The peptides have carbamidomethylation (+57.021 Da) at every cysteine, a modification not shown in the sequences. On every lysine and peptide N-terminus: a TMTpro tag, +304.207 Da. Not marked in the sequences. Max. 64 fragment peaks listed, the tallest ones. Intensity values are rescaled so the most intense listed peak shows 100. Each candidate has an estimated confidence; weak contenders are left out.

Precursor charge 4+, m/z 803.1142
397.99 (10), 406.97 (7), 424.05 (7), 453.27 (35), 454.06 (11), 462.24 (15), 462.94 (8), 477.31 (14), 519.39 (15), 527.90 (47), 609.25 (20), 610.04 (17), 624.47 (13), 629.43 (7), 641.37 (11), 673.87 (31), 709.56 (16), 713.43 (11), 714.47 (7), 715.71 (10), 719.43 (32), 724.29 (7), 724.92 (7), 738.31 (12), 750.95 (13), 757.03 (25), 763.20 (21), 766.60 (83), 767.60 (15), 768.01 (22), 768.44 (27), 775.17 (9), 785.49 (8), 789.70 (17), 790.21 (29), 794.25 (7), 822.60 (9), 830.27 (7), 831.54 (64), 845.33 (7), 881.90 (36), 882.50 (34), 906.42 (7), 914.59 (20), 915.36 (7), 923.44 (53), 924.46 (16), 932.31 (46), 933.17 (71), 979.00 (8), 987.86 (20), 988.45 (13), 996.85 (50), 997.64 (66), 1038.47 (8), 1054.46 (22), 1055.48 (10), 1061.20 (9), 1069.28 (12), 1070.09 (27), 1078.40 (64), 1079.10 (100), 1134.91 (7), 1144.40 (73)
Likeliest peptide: GDFNGQMYETTEDCPSIMEQFHLR
Estimated confidence: 99%
Molecular formula: C131[13C]7H206N34[15N]2O46S3
Theoretical neutral mass: 3208.4225 Da
Matched intensity: 38%
Backbone bonds with an ion: 11 of 23
From protein: Gamma-crystallin S (Crygs, O35486)
Protein's organism: Mus musculus
Residues whose order the peaks leave open: G1-D2, G5-Q6, E12-D13, P15-R24
Peaks accounted for: y10^2 = 629.43 | y11^2 = 709.56 | y13^2 = 831.54 | y14^2 = 881.90 | y15^2 = 932.31 | y16^2 = 996.85 | y17^2 = 1078.40 | y17^3 = 719.43 | y18^2 = 1144.40 | y18^3 = 763.20 | b2 = 477.31 | b3 = 624.47 | b4 = 738.31 | b6 = 923.44 | b7 = 1054.46 | b10^2 = 724.29 | y18-H2O^2 = 1134.91 | b6-NH3 = 906.42 | b6 isotope = 924.46 | b7 isotope = 1055.48

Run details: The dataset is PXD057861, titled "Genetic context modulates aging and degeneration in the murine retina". The sample was sourced from Mus musculus. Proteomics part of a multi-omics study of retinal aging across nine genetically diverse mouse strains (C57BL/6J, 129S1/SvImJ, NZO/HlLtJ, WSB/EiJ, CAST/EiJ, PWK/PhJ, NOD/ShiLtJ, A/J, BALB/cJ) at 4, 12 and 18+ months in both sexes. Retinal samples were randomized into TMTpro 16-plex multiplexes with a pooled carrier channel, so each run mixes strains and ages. Sample conditions: material: retina; mixed conditions: nine mouse strains at 4, 12 and 18 months, both sexes, plus pooled carrier channel. Protein digestion was performed with trypsin. The spectra come from Orbitrap Eclipse, and fragmentation was by CID. MS2 resolution: low (0.5 m/z tolerance).